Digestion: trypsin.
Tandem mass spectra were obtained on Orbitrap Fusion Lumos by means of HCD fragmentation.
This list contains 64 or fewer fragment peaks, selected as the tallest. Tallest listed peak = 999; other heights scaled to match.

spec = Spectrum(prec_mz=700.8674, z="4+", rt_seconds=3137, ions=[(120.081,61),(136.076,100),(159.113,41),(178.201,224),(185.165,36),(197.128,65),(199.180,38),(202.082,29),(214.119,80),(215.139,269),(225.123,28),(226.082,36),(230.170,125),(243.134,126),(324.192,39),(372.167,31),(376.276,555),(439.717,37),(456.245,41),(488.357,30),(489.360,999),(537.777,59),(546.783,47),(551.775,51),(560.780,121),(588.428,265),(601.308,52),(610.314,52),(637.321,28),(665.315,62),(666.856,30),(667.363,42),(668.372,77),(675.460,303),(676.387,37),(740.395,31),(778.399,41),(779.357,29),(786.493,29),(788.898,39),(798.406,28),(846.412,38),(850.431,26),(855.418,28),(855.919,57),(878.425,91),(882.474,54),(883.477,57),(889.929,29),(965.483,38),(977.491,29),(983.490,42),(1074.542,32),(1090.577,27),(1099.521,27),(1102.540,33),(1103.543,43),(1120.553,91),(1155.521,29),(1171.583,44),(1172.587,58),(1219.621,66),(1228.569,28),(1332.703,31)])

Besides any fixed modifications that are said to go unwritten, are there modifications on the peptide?
Yes. Mods: a TMT 6/10/11-plex tag on K23.

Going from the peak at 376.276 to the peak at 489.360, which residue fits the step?
The distance between the peaks is 113.084, which fits the residue mass of leucine or isoleucine (L/I), 113.084.

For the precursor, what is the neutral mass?
In daltons, 2799.440, from (m/z − 1.00728) × 4.

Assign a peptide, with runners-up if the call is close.
EIVNVGHSFHVIFDDSSNQSVLK(tmt)
Confidence in the match: 0.99

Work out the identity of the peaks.
120.081 = F immonium | 202.082 = internal SN | 214.119 = internal VN | 215.139 = a2 | 225.123 = b2-H2O | 230.170 = tag ion | 243.134 = b2 | 324.192 = b3-H2O | 372.167 = internal HSF | 376.276 = y1 | 456.245 = b4 | 489.360 = y2 | 551.775 = b10-H2O++ | 560.780 = b10++ | 588.428 = y3 | 601.308 = b11-H2O++ | 610.314 = b11++ | 666.856 = b12++ | 667.363 = b12++ isotope | 675.460 = y4 | 740.395 = b13++ | 786.493 = y5-NH3 | 788.898 = b14-H2O++ | 846.412 = b15-H2O++ | 855.418 = b15++ | 855.919 = b15++ isotope | 889.929 = b16-H2O++ | 965.483 = b9-H2O | 983.490 = b9 | 1102.540 = b10-H2O | 1103.543 = b10-H2O isotope | 1120.553 = b10 | 1219.621 = b11 | 1332.703 = b12